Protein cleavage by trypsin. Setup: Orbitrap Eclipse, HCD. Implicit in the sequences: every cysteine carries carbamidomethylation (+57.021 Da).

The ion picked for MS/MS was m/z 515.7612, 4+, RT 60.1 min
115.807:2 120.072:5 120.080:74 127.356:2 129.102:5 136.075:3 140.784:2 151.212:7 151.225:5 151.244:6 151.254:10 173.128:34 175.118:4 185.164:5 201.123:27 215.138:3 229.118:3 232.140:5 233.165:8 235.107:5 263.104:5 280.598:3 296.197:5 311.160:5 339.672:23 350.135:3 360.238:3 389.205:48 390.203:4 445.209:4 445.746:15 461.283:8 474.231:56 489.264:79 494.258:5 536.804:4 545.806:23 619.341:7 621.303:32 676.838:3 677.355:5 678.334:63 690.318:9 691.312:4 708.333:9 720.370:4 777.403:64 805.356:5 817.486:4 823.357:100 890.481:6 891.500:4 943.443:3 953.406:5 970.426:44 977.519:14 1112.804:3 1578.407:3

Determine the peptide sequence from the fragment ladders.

Precursor: m/z 515.7612; charge: 4+; neutral mass: 2059.016 Da.

From a start of water plus a proton (19.018), the y ions read from the C-terminal end:
y1 175.118: +156.100 = R
y2 232.140: +57.022 = G
y3 360.238: +128.098 = K
y4 461.283: +101.045 = T
y6 678.334: +217.051 = maybe C(+57.02) + G; order not shown
y7 777.403: +99.069 = V
y8 890.481: +113.078 = L/I
y9 977.519: +87.038 = S
Beyond the last y ion, up to the whole peptide (MH+): 1082.50 = a gap, not read here

b ions in order from the N-terminus, measured from a proton (1.007):
b(n) 474.231: +473.224 = a gap, not read here
b(n) 621.303: +147.072 = F
b(n) 708.333: +87.030 = S
b(n) 823.357: +115.024 = D
b(n) 970.426: +147.069 = F

The complement of y 977.519 lies 113.09 from b 970.426: L/I

These singly charged ions give only part of the sequence: [473.224 Da]FSDFLSLV[217.051 Da]TKGR. L = Leu or Ile.

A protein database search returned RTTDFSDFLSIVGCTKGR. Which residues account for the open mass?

The gap of 473.224 is RTTD, calculated 473.223.
The gap of 217.051 is GC[+57.0215], calculated 217.052.
Calculated mass 2059.016 Da; observed 2059.016 Da.

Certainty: 99%
Ion assignments: 823.357 b7, 489.264 y9++, 120.080 F immonium, 777.403 y7, 678.334 y6, 474.231 b4, 389.205 y7++, 970.426 b8, 173.128 internal-LS-CO, 621.303 b5, 201.123 internal-LS, 339.672 y6++, 545.806 y10++, 445.746 y8++, 977.519 y9, 708.333 b6, 690.318 b6-H2O, 461.283 y4, 619.341 y11++, 890.481 y8, 311.160 y5++, 232.140 y2, 235.107 internal-FS, 263.104 internal-DF, 953.406 b8-NH3, 175.118 y1, 536.804 y10-H2O++, 350.135 internal-DFS, 360.238 y3